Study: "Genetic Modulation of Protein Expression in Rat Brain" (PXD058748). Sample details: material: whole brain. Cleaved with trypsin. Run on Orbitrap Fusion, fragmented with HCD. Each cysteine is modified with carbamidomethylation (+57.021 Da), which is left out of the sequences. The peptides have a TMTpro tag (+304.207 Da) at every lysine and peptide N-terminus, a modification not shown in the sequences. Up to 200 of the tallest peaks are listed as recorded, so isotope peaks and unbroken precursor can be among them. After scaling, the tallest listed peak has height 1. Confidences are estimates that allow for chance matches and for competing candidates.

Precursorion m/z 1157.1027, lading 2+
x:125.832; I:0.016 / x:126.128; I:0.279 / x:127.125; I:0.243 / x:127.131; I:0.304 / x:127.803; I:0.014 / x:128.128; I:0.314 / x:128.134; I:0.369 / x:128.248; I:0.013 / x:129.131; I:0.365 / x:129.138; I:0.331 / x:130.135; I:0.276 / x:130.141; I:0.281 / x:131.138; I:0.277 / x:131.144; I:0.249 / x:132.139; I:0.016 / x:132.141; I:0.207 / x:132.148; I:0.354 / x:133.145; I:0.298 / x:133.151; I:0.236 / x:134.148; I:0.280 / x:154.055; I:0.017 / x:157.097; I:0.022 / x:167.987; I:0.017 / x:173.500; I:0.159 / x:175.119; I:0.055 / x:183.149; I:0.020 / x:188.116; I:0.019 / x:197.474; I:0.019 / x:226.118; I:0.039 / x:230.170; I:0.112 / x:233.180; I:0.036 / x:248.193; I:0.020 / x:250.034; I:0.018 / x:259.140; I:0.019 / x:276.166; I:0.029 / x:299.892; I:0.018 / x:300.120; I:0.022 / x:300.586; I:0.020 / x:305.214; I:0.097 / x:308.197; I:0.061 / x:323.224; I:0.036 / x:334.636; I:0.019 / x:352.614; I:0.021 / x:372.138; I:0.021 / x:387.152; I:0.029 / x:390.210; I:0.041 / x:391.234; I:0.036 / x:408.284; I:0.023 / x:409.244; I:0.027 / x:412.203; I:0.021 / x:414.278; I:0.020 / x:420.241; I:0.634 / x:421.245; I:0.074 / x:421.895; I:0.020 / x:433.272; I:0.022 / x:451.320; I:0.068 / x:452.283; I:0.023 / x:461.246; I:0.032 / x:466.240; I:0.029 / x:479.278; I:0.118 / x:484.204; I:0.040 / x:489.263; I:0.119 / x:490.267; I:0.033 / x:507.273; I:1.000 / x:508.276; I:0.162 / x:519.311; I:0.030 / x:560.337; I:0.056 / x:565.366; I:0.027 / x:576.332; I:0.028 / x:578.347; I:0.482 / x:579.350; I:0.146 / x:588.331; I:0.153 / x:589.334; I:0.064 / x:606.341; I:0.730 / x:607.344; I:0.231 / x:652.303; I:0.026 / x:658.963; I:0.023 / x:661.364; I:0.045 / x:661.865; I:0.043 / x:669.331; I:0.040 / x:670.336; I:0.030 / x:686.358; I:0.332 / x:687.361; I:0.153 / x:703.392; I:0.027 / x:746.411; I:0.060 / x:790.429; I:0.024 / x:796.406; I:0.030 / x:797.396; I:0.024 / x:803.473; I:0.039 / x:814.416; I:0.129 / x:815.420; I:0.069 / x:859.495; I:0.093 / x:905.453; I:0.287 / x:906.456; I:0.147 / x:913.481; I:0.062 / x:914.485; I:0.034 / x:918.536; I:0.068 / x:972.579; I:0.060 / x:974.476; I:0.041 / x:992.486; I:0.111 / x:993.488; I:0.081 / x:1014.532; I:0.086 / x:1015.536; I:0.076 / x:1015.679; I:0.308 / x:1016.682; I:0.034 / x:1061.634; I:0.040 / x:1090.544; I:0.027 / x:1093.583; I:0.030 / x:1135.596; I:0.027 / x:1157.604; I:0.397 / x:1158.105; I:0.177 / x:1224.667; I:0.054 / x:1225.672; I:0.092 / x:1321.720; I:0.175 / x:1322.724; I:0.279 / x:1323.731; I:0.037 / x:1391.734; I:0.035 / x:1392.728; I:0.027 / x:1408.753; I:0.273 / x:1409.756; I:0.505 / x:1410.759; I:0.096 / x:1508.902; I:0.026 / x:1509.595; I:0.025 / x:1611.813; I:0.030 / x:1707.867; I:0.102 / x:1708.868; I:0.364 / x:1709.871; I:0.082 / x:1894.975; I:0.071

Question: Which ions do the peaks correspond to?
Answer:
175.119: y1
276.166: y2
390.210: y3
461.246: y4
686.358: y6
814.416: y7
913.481: y8
1014.532: y9
1224.667: y11
1321.720: y12
661.364: y12²⁺
1408.753: y13
1707.867: y16
420.241: b1
507.273: b2
606.341: b3
703.392: b4
790.429: b5
905.453: b6
992.486: b7
259.140: y2-NH3
669.331: y6-NH3
796.406: y7-H2O
797.396: y7-NH3
1391.734: y13-NH3
489.263: b2-H2O
588.331: b3-H2O
974.476: b7-H2O
479.278: a2
578.347: a3
226.118: int(QP)
300.120: int(PSD)
308.197: int(PPI)
387.152: int(PSDS)
409.244: int(PPIT)
484.204: int(PSDSP)
305.214: tag ion
126.128: tag reporter
127.125: tag reporter
127.131: tag reporter
128.128: tag reporter
128.134: tag reporter
129.131: tag reporter
129.138: tag reporter
130.135: tag reporter
130.141: tag reporter
131.138: tag reporter
131.144: tag reporter
132.139: tag reporter
132.141: tag reporter
132.148: tag reporter
133.145: tag reporter
133.151: tag reporter
134.148: tag reporter
421.245: b1+i
490.267: b2-H2O+i
508.276: b2+i
579.350: a3+i
589.334: b3-H2O+i
607.344: b3+i
661.865: y12²⁺+i
670.336: y6-NH3+i
687.361: y6+i
815.420: y7+i
906.456: b6+i
914.485: y8+i
993.488: b7+i
1015.536: y9+i
1322.724: y12+i
1323.731: y12+2i
1392.728: y13-NH3+i

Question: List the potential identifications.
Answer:
#1 DSVPSDSPPITVQPQANTR | high

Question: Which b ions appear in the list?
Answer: b1, b2, b3, b4, b5, b6 and b7.

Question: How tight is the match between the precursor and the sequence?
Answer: Against the calculated m/z of 1157.1039, the error is -1.1 ppm.

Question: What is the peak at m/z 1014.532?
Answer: m/z 1014.532 = y9; the last 9 residues (TVQPQANTR), charge 1+.

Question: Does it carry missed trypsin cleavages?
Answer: None present.